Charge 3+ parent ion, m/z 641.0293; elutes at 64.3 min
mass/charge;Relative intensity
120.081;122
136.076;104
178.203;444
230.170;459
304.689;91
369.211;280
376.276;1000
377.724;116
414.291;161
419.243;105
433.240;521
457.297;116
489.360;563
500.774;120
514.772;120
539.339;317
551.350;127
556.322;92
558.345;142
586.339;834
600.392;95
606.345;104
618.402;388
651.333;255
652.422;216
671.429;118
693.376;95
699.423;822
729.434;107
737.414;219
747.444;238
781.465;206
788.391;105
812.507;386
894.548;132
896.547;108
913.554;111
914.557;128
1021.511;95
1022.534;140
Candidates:
  [+229.1629]-LNELLTNM[+15.9949]EELK[+229.1629]: very strong
Mods: a TMT 6/10/11-plex tag on the N-terminus, oxidation on M8 and a TMT 6/10/11-plex tag on K12; Molecular formula: C78[13C]8H147N17[15N]2O27S; Calculated mass: 1920.0644 Da; Error: +0.9 ppm; Share of listed intensity explained: 56%; Backbone bonds with an ion: 9 of 11; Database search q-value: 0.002; Protein's organism: Mus musculus; Measured neutral mass: 1920.066 Da; Residues whose order the peaks leave open: L1-N2, N7-M8
Peak assignments: 376.276 is y1 | 586.339 is b3 | 699.423 is b4 | 489.360 is y2 | 230.170 is cleaved tag | 618.402 is y3 | 812.507 is b5 | 747.444 is y4 | 558.345 is a3 | 914.557 is b6 isotope | 671.429 is a4 | 457.297 is b2 | 913.554 is b6 | 729.434 is y4-H2O | 600.392 is y3-H2O

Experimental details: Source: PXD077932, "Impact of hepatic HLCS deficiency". In terms of species, the sample is from Mus musculus. Sample conditions: run type: fraction series; material: liver; genotype: Hlcs floxed; time: 24 h fasted; tmt mix: eGFP-injected control and iCre-injected Hlcs liver knockout; fraction: 5. Cleaved with trypsin. Measured on Orbitrap Fusion Lumos (HCD).